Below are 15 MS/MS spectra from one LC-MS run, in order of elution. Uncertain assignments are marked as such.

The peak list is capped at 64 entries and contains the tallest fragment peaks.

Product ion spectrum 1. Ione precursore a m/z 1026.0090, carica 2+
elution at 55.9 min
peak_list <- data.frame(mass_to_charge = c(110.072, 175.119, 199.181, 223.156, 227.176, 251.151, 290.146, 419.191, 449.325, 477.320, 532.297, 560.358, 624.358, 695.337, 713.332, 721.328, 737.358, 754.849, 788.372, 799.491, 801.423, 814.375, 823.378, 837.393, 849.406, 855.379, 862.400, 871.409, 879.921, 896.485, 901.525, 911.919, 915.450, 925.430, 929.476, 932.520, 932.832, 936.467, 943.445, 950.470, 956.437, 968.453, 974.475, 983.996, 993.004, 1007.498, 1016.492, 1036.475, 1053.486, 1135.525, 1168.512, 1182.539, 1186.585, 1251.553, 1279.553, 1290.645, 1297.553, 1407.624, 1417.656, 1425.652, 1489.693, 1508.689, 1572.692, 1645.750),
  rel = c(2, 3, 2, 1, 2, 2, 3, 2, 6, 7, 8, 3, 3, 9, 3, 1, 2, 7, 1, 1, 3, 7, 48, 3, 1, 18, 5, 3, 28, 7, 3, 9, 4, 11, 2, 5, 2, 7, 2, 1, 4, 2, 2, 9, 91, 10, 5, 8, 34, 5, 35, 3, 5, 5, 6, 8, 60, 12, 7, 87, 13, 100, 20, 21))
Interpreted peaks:
175.119,y1+
290.146,y2+
419.191,y3+
695.337,y5+
925.430,y7+
1053.486,y8+
1168.512,y9+
1297.553,y10+
1425.652,y11+
713.332,y11++
1572.692,y12+
855.379,y13++
911.919,y14++
968.453,y15++
227.176,b2+
477.320,b4+
624.358,b5+
1279.553,y10-H2O+
1508.689,y12-CH4SO+
1645.750,y13-CH4SO+
823.378,y13-CH4SO++
879.921,y14-CH4SO++
936.467,y15-CH4SO++
560.358,b5-CH4SO+
932.520,b8-CH4SO+
199.181,a2+
449.325,a4+
993.004,precursor-CH4SO++
1016.492,precursor-NH3++
223.156,LH-CO internal
251.151,LH internal
110.072,Imm-H
Candidate: IILHM[Oxidation]KEDQTEYLEDR via the M+2 peak (0.99)

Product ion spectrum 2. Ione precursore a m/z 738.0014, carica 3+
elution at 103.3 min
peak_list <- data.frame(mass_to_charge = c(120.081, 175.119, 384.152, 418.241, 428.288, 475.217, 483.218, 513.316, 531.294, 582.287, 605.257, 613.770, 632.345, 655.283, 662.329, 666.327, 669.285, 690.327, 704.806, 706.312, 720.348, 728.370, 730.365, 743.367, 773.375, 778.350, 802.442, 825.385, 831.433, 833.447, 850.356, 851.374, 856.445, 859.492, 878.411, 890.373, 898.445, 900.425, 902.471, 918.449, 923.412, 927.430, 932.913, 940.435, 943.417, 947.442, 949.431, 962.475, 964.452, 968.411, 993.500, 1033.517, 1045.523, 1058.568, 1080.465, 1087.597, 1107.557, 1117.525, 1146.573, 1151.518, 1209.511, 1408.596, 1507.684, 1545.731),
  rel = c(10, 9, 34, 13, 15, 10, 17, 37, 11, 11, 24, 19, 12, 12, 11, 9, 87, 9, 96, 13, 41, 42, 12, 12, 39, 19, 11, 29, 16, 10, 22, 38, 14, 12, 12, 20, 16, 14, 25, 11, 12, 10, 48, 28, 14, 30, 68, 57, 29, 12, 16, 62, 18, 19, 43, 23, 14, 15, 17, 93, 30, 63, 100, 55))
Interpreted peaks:
850.356,b7+
949.431,b8+
475.217,b8++
1080.465,b9+
1209.511,b10+
605.257,b10++
669.285,b11++
1408.596,b12+
704.806,b12++
1507.684,b13+
384.152,PGDN internal
120.081,Imm-F
Candidate: SVEMHHEVMEQAVPGDNVGF (0.85)

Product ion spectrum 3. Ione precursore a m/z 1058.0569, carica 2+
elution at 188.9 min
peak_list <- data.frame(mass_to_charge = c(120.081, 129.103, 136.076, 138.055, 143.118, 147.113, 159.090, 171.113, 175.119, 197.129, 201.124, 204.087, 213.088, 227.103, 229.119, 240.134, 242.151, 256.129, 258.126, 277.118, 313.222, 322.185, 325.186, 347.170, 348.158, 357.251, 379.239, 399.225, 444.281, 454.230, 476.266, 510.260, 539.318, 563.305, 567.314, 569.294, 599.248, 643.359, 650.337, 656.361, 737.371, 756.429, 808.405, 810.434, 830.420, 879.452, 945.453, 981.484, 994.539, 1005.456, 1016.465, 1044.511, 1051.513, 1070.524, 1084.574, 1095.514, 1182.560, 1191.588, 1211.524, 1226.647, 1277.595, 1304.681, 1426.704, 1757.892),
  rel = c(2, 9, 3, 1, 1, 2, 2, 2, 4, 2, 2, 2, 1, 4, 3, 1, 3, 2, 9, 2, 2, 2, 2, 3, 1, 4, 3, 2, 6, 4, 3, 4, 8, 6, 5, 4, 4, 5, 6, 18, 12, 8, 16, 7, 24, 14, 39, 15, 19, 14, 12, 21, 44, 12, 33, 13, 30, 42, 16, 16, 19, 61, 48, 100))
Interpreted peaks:
147.113,y1+
357.251,y3+
444.281,y4+
656.361,y6+
830.420,y8+
945.453,y9+
1044.511,y10+
1191.588,y11+
1304.681,y12+
879.452,y16++
229.119,b2+
810.434,b7+
1757.892,b16+
129.103,y1-H2O+
201.124,a2+
213.088,PD internal
227.103,PE internal
454.230,PENI internal
567.314,PENIL internal
120.081,Imm-F
Candidate: DLKPENILFVDSSPDSPIK via the M+1 peak (0.99)

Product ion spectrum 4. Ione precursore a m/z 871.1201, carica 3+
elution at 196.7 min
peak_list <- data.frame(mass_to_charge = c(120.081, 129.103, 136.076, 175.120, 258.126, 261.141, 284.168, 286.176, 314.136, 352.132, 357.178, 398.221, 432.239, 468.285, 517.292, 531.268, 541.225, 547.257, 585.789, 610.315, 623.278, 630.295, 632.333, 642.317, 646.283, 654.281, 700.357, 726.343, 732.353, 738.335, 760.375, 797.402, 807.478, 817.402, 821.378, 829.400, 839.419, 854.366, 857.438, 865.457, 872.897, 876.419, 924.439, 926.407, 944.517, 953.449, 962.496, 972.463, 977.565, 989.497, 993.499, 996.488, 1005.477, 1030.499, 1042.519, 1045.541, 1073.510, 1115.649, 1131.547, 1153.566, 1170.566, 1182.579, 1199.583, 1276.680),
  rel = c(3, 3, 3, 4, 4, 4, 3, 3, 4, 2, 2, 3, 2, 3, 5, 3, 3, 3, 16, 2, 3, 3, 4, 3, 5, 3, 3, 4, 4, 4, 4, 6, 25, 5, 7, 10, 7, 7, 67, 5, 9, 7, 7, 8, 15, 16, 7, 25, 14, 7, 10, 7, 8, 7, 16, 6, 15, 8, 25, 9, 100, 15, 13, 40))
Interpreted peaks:
517.292,y5+
632.333,y6+
760.375,y7+
857.438,y8+
972.463,y9+
1073.510,y10+
1170.566,y11+
585.789,y11++
286.176,b3+
129.103,y1-H2O+
839.419,y8-H2O+
732.353,y14-H2O++
468.285,b5-H2O+
314.136,PTD internal
541.225,PQDAE internal
Candidate: TALLSIQAM[Oxidation]LADPVPTDPQDAEVAK via the M+1 peak (0.90)

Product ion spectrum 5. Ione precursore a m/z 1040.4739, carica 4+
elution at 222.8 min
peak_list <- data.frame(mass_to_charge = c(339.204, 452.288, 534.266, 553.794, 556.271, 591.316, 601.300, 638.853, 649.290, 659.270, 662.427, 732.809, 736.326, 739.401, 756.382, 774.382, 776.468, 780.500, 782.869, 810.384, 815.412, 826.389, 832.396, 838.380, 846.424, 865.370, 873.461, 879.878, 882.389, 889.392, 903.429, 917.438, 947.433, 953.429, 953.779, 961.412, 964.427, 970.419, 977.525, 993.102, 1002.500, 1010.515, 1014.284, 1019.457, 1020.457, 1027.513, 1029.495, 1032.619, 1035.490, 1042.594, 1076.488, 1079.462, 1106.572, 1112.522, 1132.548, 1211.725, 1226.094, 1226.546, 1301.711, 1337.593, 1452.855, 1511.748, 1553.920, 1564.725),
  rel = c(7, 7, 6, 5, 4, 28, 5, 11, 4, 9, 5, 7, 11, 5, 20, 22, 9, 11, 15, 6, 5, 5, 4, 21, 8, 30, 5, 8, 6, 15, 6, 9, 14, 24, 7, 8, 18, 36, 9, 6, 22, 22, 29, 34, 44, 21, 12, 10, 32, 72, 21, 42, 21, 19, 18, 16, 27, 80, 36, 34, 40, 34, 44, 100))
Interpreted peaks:
534.266,y5+
649.290,y6+
736.326,y7+
865.370,y8+
964.427,y9+
1079.462,y10+
1226.546,y11+
1564.725,y14+
782.869,y14++
659.270,b11++
732.809,b12++
970.419,b17++
1076.488,b19++
879.878,b16-H2O++
961.412,b17-H2O++
1337.593,b25-NH3++
339.204,PLQ internal
601.300,PLQFD internal
Candidate: SEHLC[Carbamidomethyl]SHYGVM[Oxidation]FPGGTYVLAADNAPLQFDVESDQSGSR via the M+1 peak (0.85); alternatively SEHLC[Carbamidomethyl]SHYGVM[Oxidation]FPGGTYVLAADN[Deamidated]APLQFDVESDQSGSR (0.05)
Deamidation and a 13C precursor both add about 1 Da.

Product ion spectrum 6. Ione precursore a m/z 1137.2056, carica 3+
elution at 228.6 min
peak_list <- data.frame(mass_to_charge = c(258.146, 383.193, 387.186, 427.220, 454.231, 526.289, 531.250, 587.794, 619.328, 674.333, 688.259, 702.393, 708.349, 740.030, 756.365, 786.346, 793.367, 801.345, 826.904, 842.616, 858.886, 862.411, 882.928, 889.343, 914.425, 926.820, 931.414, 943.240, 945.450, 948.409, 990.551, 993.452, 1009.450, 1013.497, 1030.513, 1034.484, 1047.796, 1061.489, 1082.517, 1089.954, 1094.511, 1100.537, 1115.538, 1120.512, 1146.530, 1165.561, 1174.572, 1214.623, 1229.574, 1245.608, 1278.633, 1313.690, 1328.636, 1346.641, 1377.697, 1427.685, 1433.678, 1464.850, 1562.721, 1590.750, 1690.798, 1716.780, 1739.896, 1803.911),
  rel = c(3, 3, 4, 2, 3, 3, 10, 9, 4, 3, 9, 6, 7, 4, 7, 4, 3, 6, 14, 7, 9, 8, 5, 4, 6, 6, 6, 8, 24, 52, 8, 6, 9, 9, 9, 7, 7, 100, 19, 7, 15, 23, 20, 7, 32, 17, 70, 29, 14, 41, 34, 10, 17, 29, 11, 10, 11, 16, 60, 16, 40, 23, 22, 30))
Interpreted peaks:
619.328,y5+
862.411,y7+
1009.450,y8+
1146.530,y9+
1716.780,y14+
858.886,y14++
688.259,b6+
801.345,b7+
948.409,b8+
1061.489,b9+
531.250,b9++
1174.572,b10+
587.794,b10++
1245.608,b11+
1346.641,b12+
1433.678,b13+
1562.721,b14+
1690.798,b15+
258.146,y2-H2O+
387.186,y3-H2O+
945.450,y8-CH4SO+
1082.517,y9-CH4SO+
826.904,y14-CH4SO++
914.425,y15-NH3++
1328.636,b12-H2O+
708.349,b13-H2O++
Candidate: DADRDDLFLIATSEQPLC[Carbamidomethyl]SLHM[Oxidation]NETLEEK via the M+3 peak (0.98)

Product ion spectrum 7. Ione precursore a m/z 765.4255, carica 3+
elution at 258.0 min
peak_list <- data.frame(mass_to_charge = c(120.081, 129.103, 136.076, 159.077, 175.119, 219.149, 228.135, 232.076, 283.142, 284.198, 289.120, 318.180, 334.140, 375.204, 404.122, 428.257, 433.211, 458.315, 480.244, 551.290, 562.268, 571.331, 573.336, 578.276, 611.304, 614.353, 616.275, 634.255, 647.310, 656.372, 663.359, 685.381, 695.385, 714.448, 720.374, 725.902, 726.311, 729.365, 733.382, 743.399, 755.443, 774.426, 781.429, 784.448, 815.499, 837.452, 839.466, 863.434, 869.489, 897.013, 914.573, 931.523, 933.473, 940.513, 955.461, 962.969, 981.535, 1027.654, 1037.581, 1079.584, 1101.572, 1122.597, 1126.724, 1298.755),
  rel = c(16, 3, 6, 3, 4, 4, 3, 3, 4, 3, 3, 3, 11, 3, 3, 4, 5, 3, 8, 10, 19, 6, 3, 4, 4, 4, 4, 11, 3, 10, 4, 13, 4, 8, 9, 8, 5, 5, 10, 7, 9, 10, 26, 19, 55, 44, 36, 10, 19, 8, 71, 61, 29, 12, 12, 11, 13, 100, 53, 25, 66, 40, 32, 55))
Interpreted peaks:
480.244,y4+
837.452,y7+
1079.584,y9+
725.902,y12++
839.466,y14++
931.523,y16++
334.140,b3+
433.211,b4+
981.535,b17++
129.103,y1-H2O+
781.429,y13-NH3++
159.077,a2+
284.198,VAI internal
318.180,AFV internal
428.257,K[Carbamidomethyl]NK internal
120.081,Imm-F
Candidate: DAFVAIVQSVK[Carbamidomethyl]NKPLFFADK (0.35)

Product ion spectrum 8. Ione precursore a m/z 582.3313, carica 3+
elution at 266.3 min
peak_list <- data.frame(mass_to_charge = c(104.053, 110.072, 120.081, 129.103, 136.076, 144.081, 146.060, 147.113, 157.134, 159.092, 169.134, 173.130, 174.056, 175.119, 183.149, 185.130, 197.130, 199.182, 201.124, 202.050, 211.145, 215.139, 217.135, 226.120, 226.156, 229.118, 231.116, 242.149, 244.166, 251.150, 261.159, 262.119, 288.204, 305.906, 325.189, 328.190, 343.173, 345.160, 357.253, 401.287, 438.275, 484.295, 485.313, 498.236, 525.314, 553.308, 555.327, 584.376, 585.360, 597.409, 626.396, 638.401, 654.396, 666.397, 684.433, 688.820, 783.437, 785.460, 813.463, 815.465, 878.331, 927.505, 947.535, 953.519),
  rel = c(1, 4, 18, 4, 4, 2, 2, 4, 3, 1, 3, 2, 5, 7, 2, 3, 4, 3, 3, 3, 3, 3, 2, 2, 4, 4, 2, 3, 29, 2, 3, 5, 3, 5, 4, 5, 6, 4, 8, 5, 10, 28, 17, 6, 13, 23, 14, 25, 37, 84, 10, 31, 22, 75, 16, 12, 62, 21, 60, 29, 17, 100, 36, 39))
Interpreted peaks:
147.113,y1+
244.166,y2+
357.253,y3+
585.360,y5+
684.433,y6+
815.465,y7+
343.173,b3+
553.308,b5+
666.397,b6+
813.463,b7+
927.505,b8+
129.103,y1-H2O+
226.156,y2-H2O+
325.189,b6-NH3++
525.314,a5+
638.401,a6+
183.149,PL-CO internal
201.124,VE-CO internal
211.145,PL internal
229.118,VE internal
231.116,MV internal
261.159,LF internal
262.119,FN internal
328.190,VVE internal
345.160,NMV internal
104.053,Imm-M
120.081,Imm-F
Candidate: DARPLLFNMVVEIPK via the M+3 peak (0.99)

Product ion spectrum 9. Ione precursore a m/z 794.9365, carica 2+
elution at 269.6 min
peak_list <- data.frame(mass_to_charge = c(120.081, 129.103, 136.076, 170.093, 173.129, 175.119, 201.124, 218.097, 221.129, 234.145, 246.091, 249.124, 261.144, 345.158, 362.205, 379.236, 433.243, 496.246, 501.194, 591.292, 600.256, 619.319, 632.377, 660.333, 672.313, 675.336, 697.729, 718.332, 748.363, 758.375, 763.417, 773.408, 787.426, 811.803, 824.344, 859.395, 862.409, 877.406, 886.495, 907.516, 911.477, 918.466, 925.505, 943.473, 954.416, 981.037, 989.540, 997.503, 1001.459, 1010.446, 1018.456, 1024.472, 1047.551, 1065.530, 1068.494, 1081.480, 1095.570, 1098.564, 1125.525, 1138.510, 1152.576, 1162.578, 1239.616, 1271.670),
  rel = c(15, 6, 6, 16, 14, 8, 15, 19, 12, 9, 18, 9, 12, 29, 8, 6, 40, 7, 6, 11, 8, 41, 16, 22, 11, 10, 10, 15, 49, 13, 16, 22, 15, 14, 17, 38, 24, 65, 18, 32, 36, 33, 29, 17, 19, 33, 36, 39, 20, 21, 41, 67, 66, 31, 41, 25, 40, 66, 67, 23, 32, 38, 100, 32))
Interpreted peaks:
660.333,y6+
773.408,y7+
886.495,y8+
1162.578,y10+
201.124,b2+
129.103,y1-H2O+
173.129,a2+
Candidate: TVLIM[Oxidation]ELINNVAN[Deamidated]K (0.30); alternatively TVLIM[Oxidation]ELINN[Deamidated]VANK (0.25); alternatively TVLIM[Oxidation]ELIN[Deamidated]NVANK (0.15)
Too few site-determining ions to place the modification firmly.

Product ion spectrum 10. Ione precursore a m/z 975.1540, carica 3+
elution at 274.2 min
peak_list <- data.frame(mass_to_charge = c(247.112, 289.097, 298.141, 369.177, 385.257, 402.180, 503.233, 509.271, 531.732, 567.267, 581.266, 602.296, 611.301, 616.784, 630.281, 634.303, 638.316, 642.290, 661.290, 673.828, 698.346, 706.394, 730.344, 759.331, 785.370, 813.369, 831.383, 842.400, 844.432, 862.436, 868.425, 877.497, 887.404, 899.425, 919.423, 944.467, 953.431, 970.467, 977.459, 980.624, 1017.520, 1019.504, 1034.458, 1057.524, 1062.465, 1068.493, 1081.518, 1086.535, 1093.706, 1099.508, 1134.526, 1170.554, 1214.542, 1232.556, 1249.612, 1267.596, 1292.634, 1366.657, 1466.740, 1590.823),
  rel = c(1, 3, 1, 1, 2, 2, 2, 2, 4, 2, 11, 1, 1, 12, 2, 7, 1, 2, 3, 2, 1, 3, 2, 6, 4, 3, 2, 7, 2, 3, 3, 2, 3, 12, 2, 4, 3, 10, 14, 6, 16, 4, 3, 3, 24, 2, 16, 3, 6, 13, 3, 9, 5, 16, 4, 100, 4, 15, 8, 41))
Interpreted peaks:
509.271,y5+
638.316,y6+
785.370,y7+
842.400,y8+
899.425,y9+
970.467,y10+
1099.508,y11+
1170.554,y12+
1267.596,y13+
634.303,y13++
1366.657,y14+
289.097,b2+
402.180,b3+
503.233,b4+
661.290,b6+
1062.465,b10+
1232.556,b12+
953.431,y10-NH3+
1214.542,b12-H2O+
1034.458,a10+
298.141,PAE internal
369.177,PAEA internal
Candidate: [Carbamyl]-NMITGTSQADVALLVVPAEAGGFEGAFSK (0.85)

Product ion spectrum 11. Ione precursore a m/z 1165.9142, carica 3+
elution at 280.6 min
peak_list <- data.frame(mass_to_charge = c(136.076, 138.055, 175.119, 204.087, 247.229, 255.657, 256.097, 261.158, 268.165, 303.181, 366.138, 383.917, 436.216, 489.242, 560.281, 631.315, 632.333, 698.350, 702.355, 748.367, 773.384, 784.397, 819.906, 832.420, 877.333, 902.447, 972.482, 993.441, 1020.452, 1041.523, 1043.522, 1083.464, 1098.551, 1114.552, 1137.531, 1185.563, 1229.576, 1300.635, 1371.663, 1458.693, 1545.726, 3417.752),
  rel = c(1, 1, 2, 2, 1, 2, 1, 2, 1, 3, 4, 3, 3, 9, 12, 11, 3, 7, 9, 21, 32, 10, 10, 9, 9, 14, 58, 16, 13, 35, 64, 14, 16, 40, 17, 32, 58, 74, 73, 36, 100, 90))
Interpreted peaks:
175.119,y1+
303.181,y3+
489.242,y5+
560.281,y6+
631.315,y7+
702.355,y8+
773.384,y9+
972.482,y11+
1043.522,y12+
1114.552,y13+
1229.576,y14+
1300.635,y15+
1371.663,y16+
1458.693,y17+
1545.726,y18+
1041.523,b9+
1098.551,b10+
1185.563,b11+
748.367,b15++
Candidate: AEEEREALLGSPAAAAAAAGISSAADAAAQAAAAGEAGR via the M+1 peak (0.99)

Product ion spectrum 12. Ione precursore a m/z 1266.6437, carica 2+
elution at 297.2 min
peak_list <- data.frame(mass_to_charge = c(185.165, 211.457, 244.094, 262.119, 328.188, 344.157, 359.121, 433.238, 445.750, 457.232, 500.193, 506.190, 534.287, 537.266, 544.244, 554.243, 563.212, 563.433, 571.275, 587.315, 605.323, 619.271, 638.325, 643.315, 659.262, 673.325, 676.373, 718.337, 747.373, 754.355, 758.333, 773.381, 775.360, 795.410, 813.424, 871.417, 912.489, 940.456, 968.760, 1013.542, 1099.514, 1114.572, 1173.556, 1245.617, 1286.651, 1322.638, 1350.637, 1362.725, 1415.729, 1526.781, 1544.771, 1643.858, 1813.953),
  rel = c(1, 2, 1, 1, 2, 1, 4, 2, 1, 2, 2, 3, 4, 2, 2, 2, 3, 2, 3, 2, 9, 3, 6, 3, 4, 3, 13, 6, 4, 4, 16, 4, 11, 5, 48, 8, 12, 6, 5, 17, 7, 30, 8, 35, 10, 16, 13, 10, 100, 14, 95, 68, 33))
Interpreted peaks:
433.238,y4+
534.287,y5+
605.323,y6+
676.373,y7+
813.424,y8+
912.489,y9+
1013.542,y10+
1114.572,y11+
1245.617,y12+
1415.729,y14+
1544.771,y15+
1643.858,y16+
1813.953,y18+
328.188,b3+
457.232,b4+
571.275,b5+
718.337,b6+
775.360,b7+
1173.556,b11+
1286.651,b12+
587.315,y6-H2O+
795.410,y8-H2O+
1526.781,y15-H2O+
554.243,b5-NH3+
758.333,b7-NH3+
871.417,b8-NH3+
1099.514,b10-NH3+
185.165,a2+
244.094,EN internal
262.119,NF internal
359.121,DEN internal
506.190,DENF internal
Candidate: VIDENFGLVEGLMTTVHAATGTQK via the M+1 peak (0.99)

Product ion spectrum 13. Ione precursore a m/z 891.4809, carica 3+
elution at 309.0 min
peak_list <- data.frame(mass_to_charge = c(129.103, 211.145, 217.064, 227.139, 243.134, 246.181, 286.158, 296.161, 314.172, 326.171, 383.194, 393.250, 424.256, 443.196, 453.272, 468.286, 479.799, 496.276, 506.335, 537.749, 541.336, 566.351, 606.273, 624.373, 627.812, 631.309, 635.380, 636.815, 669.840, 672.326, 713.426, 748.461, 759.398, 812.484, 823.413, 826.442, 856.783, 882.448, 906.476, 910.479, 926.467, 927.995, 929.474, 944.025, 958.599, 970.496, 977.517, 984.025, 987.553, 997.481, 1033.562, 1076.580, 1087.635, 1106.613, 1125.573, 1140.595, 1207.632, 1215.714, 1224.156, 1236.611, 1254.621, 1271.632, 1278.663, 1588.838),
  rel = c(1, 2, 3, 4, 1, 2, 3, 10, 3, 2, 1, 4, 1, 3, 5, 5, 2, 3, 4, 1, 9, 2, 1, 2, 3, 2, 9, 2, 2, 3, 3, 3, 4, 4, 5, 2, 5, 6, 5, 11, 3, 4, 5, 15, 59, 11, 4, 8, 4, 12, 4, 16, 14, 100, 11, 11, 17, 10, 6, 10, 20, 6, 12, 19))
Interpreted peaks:
246.181,y2+
393.250,y3+
506.335,y4+
635.380,y5+
748.461,y6+
958.599,y8+
479.799,y8++
1087.635,y9+
1215.714,y10+
1588.838,y13+
944.025,y16++
672.326,b6+
1140.595,b20++
129.103,y1-H2O+
1278.663,b12-CH4SO+
453.272,EPLI internal
468.286,KEPL internal
566.351,PLIEL internal
713.426,PLIELF internal
Candidate: [Carbamyl]-ALSM[Oxidation]PLNGLKEEDKEPLIELFVK (0.75)

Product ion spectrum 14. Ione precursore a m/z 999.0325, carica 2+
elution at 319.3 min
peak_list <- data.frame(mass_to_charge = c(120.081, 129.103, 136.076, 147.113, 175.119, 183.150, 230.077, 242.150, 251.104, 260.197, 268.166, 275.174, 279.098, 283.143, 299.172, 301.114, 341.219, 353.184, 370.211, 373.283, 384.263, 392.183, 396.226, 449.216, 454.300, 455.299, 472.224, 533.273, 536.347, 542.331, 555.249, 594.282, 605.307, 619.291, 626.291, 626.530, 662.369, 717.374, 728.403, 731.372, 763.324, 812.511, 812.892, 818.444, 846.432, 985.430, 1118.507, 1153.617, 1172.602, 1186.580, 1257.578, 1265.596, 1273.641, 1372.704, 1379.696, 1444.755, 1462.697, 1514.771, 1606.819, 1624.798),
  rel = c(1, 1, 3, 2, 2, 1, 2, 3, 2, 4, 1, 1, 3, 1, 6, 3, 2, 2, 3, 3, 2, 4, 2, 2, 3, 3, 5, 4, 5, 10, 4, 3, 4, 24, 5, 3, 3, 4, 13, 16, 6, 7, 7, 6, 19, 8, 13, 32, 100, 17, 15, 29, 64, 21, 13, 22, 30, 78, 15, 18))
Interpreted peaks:
147.113,y1+
260.197,y2+
373.283,y3+
536.347,y4+
1153.617,y9+
1514.771,y12+
242.150,b2+
299.172,b3+
731.372,b7+
1624.798,b14+
129.103,y1-H2O+
370.211,QGLA internal
392.183,DLY internal
555.249,DLYY internal
136.076,Imm-Y
Candidate: LQGLAPELPEDLYYLIK with a sodium ion in place of a proton (+21.982 Da); the site is not settled (0.90)

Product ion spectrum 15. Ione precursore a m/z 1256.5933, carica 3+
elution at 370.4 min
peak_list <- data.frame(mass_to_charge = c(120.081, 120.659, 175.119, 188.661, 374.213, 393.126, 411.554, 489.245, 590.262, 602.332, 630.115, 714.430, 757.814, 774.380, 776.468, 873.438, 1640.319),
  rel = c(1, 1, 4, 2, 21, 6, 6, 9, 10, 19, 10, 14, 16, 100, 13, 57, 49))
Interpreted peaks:
175.119,y1+
374.213,y3+
489.245,y4+
602.332,y5+
774.380,y7+
873.438,y8+
714.430,b6+
120.081,Imm-F
Candidate: QLPYLVANVVELFDSEDAEEEEEDGAVGDIDAQR via the M+3 peak (0.55)

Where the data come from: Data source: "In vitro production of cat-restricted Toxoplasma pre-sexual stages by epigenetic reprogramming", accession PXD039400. The study covers Homo sapiens and Toxoplasma gondii RH. Conditions of this sample: strain: RH AP2XII-1 mAID / AP2XI-2 mAID; material: infected human foreskin fibroblast cells; genotype: AP2XII-1 and AP2XI-2 conditional double knockdown (auxin-inducible degron); treatment: indole-3-acetic acid (AP2 depletion); time: 48 h; medium: DMEM with 10% fetal bovine serum. enzyme=trypsin. Recorded on Q Exactive HF.